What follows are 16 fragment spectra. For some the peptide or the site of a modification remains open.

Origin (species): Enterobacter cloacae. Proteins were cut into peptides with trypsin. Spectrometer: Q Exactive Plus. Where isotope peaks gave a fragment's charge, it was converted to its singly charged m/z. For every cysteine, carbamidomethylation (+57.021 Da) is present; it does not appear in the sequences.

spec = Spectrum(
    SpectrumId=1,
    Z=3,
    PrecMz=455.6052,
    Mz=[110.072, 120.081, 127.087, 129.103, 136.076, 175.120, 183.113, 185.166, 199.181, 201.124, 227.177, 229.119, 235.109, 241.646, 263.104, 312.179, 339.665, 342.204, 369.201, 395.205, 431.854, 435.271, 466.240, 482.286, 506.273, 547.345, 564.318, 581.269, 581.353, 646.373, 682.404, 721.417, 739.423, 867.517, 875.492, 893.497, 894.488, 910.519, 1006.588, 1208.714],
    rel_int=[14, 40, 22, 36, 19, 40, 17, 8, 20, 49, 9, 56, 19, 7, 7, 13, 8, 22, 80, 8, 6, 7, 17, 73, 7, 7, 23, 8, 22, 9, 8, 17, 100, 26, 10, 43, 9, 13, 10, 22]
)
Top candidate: LDLLK(carb)GTVIGHR, very likely, 85%
Precursor error: +0.1 ppm; Order taken from the database: L1-D2
What each peak is:
* 175.120 = y1
* 312.179 = y2
* 369.201 = y3
* 482.286 = y4
* 241.646 = y4^2
* 581.353 = y5
* 682.404 = y6
* 739.423 = y7
* 910.519 = y8
* 229.119 = b2
* 342.204 = b3
* 721.417 = y7-H2O
* 893.497 = y8-NH3
* 1006.588 = y9-NH3
* 201.124 = a2
* 199.181 = internal LL-CO
* 227.177 = internal LL
* 110.072 = H immonium

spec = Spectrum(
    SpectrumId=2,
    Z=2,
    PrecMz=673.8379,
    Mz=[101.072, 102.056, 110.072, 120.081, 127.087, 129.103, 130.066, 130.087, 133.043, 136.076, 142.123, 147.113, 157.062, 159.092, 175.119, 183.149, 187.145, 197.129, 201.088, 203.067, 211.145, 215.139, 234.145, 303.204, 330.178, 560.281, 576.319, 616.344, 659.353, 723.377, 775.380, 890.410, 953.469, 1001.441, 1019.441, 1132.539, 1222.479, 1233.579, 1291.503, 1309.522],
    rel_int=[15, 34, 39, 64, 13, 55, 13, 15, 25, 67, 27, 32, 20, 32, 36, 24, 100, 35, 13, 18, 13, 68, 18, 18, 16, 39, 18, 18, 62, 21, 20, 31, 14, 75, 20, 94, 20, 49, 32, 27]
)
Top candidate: ITLT(fo)DDVEEGVK, very likely, 90%
Precursor error: -0.0 ppm; Order taken from the database: L3-T4, D6-E9, G10-V11
What each peak is:
* 147.113 = y1
* 303.204 = y3
* 775.380 = y7
* 890.410 = y8
* 1132.539 = y10
* 1233.579 = y11
* 215.139 = b2
* 129.103 = y1-H2O
* 130.087 = y1-NH3
* 1001.441 = y9-H2O
* 197.129 = b2-H2O
* 187.145 = a2
* 102.056 = E immonium

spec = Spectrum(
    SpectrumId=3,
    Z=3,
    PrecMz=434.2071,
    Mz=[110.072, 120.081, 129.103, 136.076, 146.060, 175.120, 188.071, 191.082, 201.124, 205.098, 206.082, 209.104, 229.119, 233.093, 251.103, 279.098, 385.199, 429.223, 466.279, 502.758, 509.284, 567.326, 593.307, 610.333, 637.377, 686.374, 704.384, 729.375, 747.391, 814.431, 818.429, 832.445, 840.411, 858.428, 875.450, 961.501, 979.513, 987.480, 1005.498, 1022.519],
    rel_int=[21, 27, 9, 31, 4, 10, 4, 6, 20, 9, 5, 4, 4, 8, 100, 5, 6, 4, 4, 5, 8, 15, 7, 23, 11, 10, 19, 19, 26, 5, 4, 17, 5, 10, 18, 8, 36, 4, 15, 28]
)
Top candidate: DYFGAHTYK(carb)R, very likely, 90%
Precursor error: -0.1 ppm; Order taken from the database: D1-Y2, Y8-K9
What each peak is:
* 175.120 = y1
* 509.284 = y3
* 610.333 = y4
* 747.391 = y5
* 818.429 = y6
* 875.450 = y7
* 1022.519 = y8
* 279.098 = b2
* 593.307 = y4-NH3
* 729.375 = y5-H2O
* 858.428 = y7-NH3
* 429.223 = y7-H2O^2
* 1005.498 = y8-NH3
* 502.758 = y8-H2O^2
* 251.103 = a2
* 205.098 = internal FG
* 209.104 = internal AH
* 110.072 = H immonium
* 120.081 = F immonium
* 136.076 = Y immonium

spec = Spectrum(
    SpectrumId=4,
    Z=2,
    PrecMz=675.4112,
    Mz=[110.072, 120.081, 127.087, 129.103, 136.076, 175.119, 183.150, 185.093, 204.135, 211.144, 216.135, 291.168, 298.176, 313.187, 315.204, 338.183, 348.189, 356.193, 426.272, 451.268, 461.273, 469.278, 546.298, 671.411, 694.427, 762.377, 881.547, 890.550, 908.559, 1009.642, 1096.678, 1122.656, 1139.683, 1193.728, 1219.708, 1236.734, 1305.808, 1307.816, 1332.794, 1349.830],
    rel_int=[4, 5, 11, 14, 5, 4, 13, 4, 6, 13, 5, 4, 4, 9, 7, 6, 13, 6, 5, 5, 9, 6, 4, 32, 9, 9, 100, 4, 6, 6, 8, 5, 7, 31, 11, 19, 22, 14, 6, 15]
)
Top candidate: LPSK(carb)PLPIIGSGK, very likely, 90%
Precursor error: +0.0 ppm; Order taken from the database: P5-L6, P7-I8, G12-K13
What each peak is:
* 204.135 = y2
* 291.168 = y3
* 348.189 = y4
* 461.273 = y5
* 671.411 = y7
* 881.547 = y9
* 1139.683 = y11
* 1236.734 = y12
* 211.144 = b2
* 298.176 = b3
* 469.278 = b4
* 129.103 = y1-H2O
* 1122.656 = y11-NH3
* 1219.708 = y12-NH3
* 451.268 = b4-H2O
* 183.150 = a2
* 185.093 = internal PS
* 338.183 = internal PSK(carb)-H2O
* 356.193 = internal PSK(carb)

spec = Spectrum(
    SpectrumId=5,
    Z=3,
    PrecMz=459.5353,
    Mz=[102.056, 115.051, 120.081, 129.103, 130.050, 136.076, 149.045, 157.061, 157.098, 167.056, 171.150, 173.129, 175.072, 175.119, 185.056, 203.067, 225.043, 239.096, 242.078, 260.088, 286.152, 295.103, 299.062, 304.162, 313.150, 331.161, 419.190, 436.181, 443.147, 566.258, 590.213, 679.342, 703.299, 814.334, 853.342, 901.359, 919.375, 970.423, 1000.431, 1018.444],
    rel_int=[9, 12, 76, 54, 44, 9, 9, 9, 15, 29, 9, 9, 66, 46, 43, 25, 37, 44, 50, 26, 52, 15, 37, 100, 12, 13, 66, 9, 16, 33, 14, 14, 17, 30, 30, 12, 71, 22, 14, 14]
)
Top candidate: DSGVVSELFDER with an aluminium ion in place of three protons (+23.958 Da); the site is not settled, very likely, 90%
What each peak is:
* 175.119 = y1
* 304.162 = y2
* 419.190 = y3
* 566.258 = y4
* 679.342 = y5
* 919.375 = y7
* 1018.444 = y8
* 203.067 = b2
* 260.088 = b3
* 286.152 = y2-H2O
* 814.334 = y6-H2O
* 901.359 = y7-H2O
* 1000.431 = y8-H2O
* 185.056 = b2-H2O
* 242.078 = b3-H2O
* 175.072 = a2
* 129.103 = internal GV-CO
* 157.098 = internal GV
* 102.056 = E immonium
* 120.081 = F immonium

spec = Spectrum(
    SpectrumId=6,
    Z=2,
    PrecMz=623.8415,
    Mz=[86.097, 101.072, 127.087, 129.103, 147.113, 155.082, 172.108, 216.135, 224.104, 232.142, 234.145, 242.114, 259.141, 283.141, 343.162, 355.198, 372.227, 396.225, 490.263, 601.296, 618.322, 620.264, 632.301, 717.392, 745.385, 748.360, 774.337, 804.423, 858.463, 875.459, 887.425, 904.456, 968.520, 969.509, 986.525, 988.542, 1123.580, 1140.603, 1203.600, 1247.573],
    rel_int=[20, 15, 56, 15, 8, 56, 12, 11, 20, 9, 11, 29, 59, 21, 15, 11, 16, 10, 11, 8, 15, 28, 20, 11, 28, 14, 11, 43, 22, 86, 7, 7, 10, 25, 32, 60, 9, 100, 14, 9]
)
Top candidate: SK(carb)IASVQNTQK, very likely, 90%
Precursor error: +0.6 ppm; Order taken from the database: S1-K2, N8-Q10
What each peak is:
* 147.113 = y1
* 490.263 = y4
* 618.322 = y5
* 717.392 = y6
* 804.423 = y7
* 875.459 = y8
* 988.542 = y9
* 259.141 = b2
* 372.227 = b3
* 129.103 = y1-H2O
* 601.296 = y5-NH3
* 242.114 = b2-NH3
* 355.198 = b3-NH3
* 86.097 = L/I immonium
* 101.072 = Q immonium

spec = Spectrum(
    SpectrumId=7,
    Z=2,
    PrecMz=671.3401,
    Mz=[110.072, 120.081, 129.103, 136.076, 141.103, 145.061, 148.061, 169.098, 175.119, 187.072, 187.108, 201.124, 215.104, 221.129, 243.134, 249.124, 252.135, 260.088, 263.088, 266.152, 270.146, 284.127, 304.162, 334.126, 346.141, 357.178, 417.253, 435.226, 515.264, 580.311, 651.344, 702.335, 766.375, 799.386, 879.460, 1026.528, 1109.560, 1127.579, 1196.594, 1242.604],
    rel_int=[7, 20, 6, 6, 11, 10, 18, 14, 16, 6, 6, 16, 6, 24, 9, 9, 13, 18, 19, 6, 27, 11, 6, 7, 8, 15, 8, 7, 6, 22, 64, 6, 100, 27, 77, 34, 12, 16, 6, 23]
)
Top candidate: VS(fo)TFLDAYIER, likely, 70% / (fo)-VSTFLDAYIER, long shot, 15%
What each peak is (first sequence):
* 175.119 = y1
* 304.162 = y2
* 580.311 = y4
* 651.344 = y5
* 766.375 = y6
* 879.460 = y7
* 1026.528 = y8
* 1127.579 = y9
* 1242.604 = y10
* 215.104 = b2
* 1109.560 = y9-H2O
* 187.108 = a2
* 187.072 = internal DA
* 221.129 = internal TF-CO
* 243.134 = internal IE
* 249.124 = internal TF
* 120.081 = F immonium
* 136.076 = Y immonium

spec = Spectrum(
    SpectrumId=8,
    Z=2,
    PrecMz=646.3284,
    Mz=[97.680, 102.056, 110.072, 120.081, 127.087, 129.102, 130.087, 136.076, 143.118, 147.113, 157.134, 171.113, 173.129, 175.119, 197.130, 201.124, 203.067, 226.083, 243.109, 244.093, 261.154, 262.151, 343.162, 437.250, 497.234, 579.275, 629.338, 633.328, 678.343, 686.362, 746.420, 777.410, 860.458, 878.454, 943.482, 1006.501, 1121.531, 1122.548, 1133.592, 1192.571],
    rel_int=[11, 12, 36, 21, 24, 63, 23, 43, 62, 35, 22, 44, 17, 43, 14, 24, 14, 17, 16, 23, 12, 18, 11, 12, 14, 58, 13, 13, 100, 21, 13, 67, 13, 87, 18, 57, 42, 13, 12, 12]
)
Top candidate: VADGATVVS(fo)TSTR, long shot, 25% / VADGATVVSTS(fo)TR, long shot, 25% / VADGATVVSTST(fo)R, long shot, 20% / VADGATVVST(fo)STR, long shot, 20%
What each peak is (first sequence):
* 175.119 = y1
* 579.275 = y5
* 678.343 = y6
* 777.410 = y7
* 878.454 = y8
* 1006.501 = y10
* 1121.531 = y11
* 1192.571 = y12
* 171.113 = b2
* 343.162 = b4
* 860.458 = y8-H2O
* 497.234 = b6-H2O
* 143.118 = a2
* 173.129 = internal TV-CO
* 201.124 = internal TV
* 244.093 = internal ADG

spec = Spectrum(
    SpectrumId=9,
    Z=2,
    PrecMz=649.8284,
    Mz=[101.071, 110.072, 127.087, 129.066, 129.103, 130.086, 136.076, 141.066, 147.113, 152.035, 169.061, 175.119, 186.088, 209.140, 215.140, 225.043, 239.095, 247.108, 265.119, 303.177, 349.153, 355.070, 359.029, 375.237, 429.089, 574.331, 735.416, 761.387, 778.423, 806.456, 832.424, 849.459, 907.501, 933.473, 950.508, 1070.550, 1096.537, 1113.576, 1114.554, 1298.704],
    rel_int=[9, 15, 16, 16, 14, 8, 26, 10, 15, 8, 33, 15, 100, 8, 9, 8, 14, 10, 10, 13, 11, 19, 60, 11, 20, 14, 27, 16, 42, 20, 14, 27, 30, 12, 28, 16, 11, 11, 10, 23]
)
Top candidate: GQYTAGFAQGK(carb)K, very likely, 90%
Precursor error: +0.6 ppm; Order taken from the database: G1-Q2, G6-F7, A8-Q9, G10-K11
What each peak is:
* 147.113 = y1
* 375.237 = y3
* 574.331 = y5
* 778.423 = y7
* 849.459 = y8
* 950.508 = y9
* 1113.576 = y10
* 186.088 = b2
* 349.153 = b3
* 129.103 = y1-H2O
* 130.086 = y1-NH3
* 933.473 = y9-NH3
* 1096.537 = y10-NH3
* 169.061 = b2-NH3
* 129.066 = internal AG
* 247.108 = internal YT-H2O
* 265.119 = internal YT
* 101.071 = Q immonium
* 136.076 = Y immonium

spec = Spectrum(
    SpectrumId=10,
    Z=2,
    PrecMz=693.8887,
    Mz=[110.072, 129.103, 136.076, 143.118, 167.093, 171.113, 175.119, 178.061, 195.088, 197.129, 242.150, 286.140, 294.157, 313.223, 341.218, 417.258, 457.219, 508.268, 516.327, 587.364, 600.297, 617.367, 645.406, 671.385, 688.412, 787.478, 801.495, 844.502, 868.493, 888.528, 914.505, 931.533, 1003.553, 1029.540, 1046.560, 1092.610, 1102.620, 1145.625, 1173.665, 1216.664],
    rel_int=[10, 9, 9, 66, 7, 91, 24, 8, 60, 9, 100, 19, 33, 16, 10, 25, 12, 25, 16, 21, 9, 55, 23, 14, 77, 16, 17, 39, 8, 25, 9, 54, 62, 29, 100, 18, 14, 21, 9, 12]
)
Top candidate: AVAVDSGVTAVAK(carb)R, very likely, 90%
Precursor error: +0.1 ppm; Order taken from the database: A1-V2, A12-K13
What each peak is:
* 175.119 = y1
* 417.258 = y3
* 516.327 = y4
* 587.364 = y5
* 688.412 = y6
* 787.478 = y7
* 844.502 = y8
* 931.533 = y9
* 1046.560 = y10
* 1145.625 = y11
* 1216.664 = y12
* 171.113 = b2
* 242.150 = b3
* 341.218 = b4
* 600.297 = b7
* 671.385 = y6-NH3
* 914.505 = y9-NH3
* 1029.540 = y10-NH3
* 143.118 = a2
* 313.223 = a4
* 286.140 = internal AVD

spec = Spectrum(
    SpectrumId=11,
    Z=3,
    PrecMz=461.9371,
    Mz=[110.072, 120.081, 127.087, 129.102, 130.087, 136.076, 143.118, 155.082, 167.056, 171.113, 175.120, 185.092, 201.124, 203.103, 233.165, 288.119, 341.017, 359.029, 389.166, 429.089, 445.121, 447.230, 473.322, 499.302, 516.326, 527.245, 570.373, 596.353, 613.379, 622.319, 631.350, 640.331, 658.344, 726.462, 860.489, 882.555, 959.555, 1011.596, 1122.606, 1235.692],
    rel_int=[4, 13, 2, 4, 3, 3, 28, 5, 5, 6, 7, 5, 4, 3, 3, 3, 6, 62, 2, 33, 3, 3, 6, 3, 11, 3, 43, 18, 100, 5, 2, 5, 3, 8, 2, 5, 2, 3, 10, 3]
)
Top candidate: GITTEGVLPGK(carb)LR, very likely, 90%
Precursor error: +0.9 ppm; Order taken from the database: G1-I2, G6-V7, G10-L12
What each peak is:
* 175.120 = y1
* 516.326 = y4
* 613.379 = y5
* 726.462 = y6
* 882.555 = y8
* 1011.596 = y9
* 171.113 = b2
* 658.344 = b7
* 499.302 = y4-NH3
* 596.353 = y5-NH3
* 640.331 = b7-H2O
* 143.118 = a2
* 127.087 = internal PG-CO
* 155.082 = internal PG
* 185.092 = internal TT-H2O
* 203.103 = internal TT
* 288.119 = internal TEG
* 389.166 = internal TTEG

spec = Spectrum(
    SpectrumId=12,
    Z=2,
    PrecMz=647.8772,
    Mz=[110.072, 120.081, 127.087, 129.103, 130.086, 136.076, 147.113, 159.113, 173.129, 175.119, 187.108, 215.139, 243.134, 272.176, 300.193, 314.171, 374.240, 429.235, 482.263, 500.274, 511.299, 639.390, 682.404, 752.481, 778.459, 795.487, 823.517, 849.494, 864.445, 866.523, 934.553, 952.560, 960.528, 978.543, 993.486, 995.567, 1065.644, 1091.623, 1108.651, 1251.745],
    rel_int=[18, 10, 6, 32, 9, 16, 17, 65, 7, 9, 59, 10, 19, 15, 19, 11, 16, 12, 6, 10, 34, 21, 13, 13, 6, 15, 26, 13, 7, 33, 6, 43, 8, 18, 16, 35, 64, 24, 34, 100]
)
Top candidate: SVIEALK(carb)HGGLK, very likely, 90%
Precursor error: -0.5 ppm; Order taken from the database: S1-V2, G10-L11
What each peak is:
* 147.113 = y1
* 374.240 = y4
* 511.299 = y5
* 682.404 = y6
* 795.487 = y7
* 866.523 = y8
* 995.567 = y9
* 1108.651 = y10
* 187.108 = b2
* 300.193 = b3
* 429.235 = b4
* 500.274 = b5
* 978.543 = b9
* 129.103 = y1-H2O
* 130.086 = y1-NH3
* 778.459 = y7-NH3
* 849.494 = y8-NH3
* 1091.623 = y10-NH3
* 482.263 = b5-H2O
* 960.528 = b9-H2O
* 159.113 = a2
* 215.139 = internal IE-CO
* 243.134 = internal IE
* 314.171 = internal IEA
* 110.072 = H immonium

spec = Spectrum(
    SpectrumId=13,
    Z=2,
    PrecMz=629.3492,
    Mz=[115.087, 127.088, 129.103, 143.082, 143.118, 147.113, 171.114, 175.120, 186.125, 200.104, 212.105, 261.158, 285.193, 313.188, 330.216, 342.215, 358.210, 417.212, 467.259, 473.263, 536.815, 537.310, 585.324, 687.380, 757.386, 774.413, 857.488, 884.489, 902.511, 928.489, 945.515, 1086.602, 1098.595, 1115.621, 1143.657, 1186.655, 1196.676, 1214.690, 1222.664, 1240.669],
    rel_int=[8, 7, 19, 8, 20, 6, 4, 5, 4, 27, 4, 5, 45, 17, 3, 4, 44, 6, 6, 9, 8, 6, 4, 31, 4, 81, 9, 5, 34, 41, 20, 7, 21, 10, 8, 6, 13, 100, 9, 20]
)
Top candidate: AAGIK(carb)SGSGKPNK, very likely, 90%
Precursor error: +0.1 ppm; Order taken from the database: G7-K10
What each peak is:
* 147.113 = y1
* 261.158 = y2
* 358.210 = y3
* 687.380 = y7
* 774.413 = y8
* 945.515 = y9
* 473.263 = y9^2
* 1115.621 = y11
* 1186.655 = y12
* 143.082 = b2
* 200.104 = b3
* 313.188 = b4
* 129.103 = y1-H2O
* 757.386 = y8-NH3
* 928.489 = y9-NH3
* 1098.595 = y11-NH3
* 585.324 = y12-NH3^2
* 467.259 = b5-NH3
* 115.087 = a2
* 285.193 = a4
* 143.118 = internal GI-CO
* 171.114 = internal GI
* 186.125 = internal GK
* 212.105 = internal PN
* 342.215 = internal GIK(carb)

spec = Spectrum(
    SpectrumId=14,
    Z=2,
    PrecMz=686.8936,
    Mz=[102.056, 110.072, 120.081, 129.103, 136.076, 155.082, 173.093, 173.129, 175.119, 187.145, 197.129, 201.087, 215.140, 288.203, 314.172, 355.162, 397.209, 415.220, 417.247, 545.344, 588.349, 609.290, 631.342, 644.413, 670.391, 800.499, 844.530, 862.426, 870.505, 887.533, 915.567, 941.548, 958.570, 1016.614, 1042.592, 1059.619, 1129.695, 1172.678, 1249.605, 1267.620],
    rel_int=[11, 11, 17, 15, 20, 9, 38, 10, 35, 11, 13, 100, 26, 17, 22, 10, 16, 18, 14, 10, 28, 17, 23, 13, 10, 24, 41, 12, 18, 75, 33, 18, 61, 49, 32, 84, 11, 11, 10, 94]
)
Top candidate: AEITASLVK(carb)ELR, very likely, 85%
Precursor error: +0.3 ppm; Order taken from the database: A1-E2, L7-V8
What each peak is:
* 175.119 = y1
* 288.203 = y2
* 417.247 = y3
* 588.349 = y4
* 800.499 = y6
* 887.533 = y7
* 958.570 = y8
* 1059.619 = y9
* 201.087 = b2
* 314.172 = b3
* 415.220 = b4
* 670.391 = y5-NH3
* 870.505 = y7-NH3
* 941.548 = y8-NH3
* 1042.592 = y9-NH3
* 397.209 = b4-H2O
* 173.093 = a2
* 187.145 = internal IT-CO
* 197.129 = internal IT-H2O
* 215.140 = internal IT
* 102.056 = E immonium

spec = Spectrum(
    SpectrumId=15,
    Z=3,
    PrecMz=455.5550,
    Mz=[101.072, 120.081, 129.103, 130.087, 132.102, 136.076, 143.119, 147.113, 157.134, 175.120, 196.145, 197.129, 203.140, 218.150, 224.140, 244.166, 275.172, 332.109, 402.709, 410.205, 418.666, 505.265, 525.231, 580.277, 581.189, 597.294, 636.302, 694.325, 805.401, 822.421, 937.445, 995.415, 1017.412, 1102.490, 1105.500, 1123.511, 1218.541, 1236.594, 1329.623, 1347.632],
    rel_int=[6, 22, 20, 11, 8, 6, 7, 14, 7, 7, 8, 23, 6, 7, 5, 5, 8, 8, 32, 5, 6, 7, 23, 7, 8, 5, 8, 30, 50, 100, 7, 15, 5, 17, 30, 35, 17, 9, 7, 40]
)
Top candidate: QLGEDPWVAIAK with a calcium ion in place of two protons (+37.947 Da); the site is not settled, very likely, 90%
What each peak is:
* 147.113 = y1
* 218.150 = y2
* 937.445 = y8
* 1123.511 = y10
* 1236.594 = y11
* 581.189 = b5
* 1218.541 = b11
* 129.103 = y1-H2O
* 130.087 = y1-NH3
* 525.231 = y9-NH3^2
* 1105.500 = y10-H2O
* 224.140 = b2-H2O
* 410.205 = b4-H2O
* 101.072 = a1

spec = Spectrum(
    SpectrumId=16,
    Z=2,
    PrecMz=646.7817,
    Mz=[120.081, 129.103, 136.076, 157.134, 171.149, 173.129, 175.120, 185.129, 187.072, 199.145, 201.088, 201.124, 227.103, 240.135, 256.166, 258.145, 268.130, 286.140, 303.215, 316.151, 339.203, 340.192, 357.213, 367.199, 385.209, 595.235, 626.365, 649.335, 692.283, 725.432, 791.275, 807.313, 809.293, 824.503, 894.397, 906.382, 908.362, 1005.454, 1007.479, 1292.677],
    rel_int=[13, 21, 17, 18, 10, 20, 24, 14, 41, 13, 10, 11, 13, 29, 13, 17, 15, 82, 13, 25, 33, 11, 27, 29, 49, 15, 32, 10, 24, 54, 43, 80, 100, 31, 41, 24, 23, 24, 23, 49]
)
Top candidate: EGVVVPDQEPEA plus an aluminium ion in place of three protons (+23.958 Da), site not determined, toss-up, 40%
What each peak is:
* 316.151 = y3
* 809.293 = y7
* 908.362 = y8
* 187.072 = b2
* 286.140 = b3
* 385.209 = b4
* 201.088 = y2-H2O
* 791.275 = y7-H2O
* 268.130 = b3-H2O
* 367.199 = b4-H2O
* 258.145 = a3
* 357.213 = a4
* 256.166 = internal GVV